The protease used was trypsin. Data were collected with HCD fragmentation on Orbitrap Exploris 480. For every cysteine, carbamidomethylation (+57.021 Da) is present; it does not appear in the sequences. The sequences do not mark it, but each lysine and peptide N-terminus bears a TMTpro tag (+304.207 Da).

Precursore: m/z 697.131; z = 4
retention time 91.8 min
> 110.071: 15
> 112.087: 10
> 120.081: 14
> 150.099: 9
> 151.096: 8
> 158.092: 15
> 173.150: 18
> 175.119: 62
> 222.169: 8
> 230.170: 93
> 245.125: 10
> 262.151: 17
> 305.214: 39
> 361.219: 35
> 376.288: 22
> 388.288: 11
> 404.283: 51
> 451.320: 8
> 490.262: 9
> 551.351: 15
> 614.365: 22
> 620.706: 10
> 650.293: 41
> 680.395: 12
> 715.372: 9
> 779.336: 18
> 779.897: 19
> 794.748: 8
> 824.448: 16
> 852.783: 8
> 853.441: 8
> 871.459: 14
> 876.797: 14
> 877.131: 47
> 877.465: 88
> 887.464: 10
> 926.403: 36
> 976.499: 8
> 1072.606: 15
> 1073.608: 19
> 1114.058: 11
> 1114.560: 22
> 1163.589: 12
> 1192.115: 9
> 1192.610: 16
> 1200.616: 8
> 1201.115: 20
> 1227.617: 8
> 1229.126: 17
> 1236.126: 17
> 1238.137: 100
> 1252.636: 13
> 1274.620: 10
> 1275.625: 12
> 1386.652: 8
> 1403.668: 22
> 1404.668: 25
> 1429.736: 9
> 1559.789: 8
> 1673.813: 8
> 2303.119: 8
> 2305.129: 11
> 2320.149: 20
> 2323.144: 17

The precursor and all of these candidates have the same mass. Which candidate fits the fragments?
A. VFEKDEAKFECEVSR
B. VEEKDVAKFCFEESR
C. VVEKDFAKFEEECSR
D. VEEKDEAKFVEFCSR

Choice A (VFEKDEAKFECEVSR). For the b and y ions, the match counts are 17 for A, 4 for B, 4 for C and 4 for D.

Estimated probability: 99%
Marked peaks: immonium R-NH3 (112.09); immonium F (120.08); y1-NH3 (158.09); y1 (175.12); y2-NH3 (245.13); y2 (262.15); intact tag (305.21); y3 (361.22); a1 (376.29); b1 (404.28); y4 (490.26); b2 (551.35); b5^2 (614.37); b8^3 (620.71); y5 (650.29); b3 (680.40); y9^2 (715.37); y6 (779.34); y10^2 (779.90); y14^3 (794.75); int FEKD (824.45); y7 (926.40); y9 (1429.74); y11 (1673.81)